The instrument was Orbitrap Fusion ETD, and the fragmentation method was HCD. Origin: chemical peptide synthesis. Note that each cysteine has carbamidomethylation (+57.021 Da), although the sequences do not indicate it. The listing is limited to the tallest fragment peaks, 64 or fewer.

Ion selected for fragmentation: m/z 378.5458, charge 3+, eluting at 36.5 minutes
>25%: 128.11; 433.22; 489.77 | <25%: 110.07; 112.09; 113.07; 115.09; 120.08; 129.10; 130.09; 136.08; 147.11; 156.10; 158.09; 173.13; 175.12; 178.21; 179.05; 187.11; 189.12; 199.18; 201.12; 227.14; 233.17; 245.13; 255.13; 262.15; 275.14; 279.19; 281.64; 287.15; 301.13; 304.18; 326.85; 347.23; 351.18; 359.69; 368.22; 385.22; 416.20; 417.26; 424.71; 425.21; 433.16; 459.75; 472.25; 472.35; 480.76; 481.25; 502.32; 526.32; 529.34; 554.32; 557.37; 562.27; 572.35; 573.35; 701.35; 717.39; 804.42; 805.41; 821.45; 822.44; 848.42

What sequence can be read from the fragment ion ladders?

Precursor record: m/z 378.5458 | charge 3+ | neutral mass 1132.616 Da.

The y series goes from the C-terminus, and its starting value is water plus a proton (19.018):
y1 175.12: +156.10 = R
y2 262.15: +87.03 = S
y3 425.21: +163.06 = Y
y4 562.27: +137.06 = H
Mass difference, last y ion to MH+: 571.35 = unidentified residues

b series, N-terminal end first, starting from the mass of a proton (1.007):
b1 156.10: +155.09 = L/I with the terminal +42.01
b? 572.35: +416.25 = unidentified residues

From these steps alone: (+42.01)-L<gap 416.25>HYSR. I and L are not distinguished.

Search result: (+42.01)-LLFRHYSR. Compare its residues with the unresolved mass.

Gap 416.25 -> LFR (416.254)
The whole peptide comes to 1132.614 Da, against 1132.616 measured.

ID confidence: 0.90
Identified fragments:
- y7++, 489.77
- y6++, 433.22
- a1+, 128.11
- y4+, 562.27
- y3+, 425.21
- y7-NH3++, 481.25
- y1+, 175.12
- y6-NH3++, 424.71
- imm. F, 120.08
- imm. Y, 136.08
- y5++, 359.69
- y2+, 262.15
- b1+, 156.10
- internal LFR, 417.26
- y7-H2O++, 480.76
- y7+++, 326.85
- y5-NH3+, 701.35
- y4++, 281.64
- imm. H, 110.07
- y5-NH3++, 351.18
- imm. R-NH3, 112.09
- y6-NH3+, 848.42
- b4+, 572.35
- internal LFRH, 554.32
- y2-NH3+, 245.13
- y1-NH3+, 158.09
- internal FR, 304.18
- internal HY, 301.13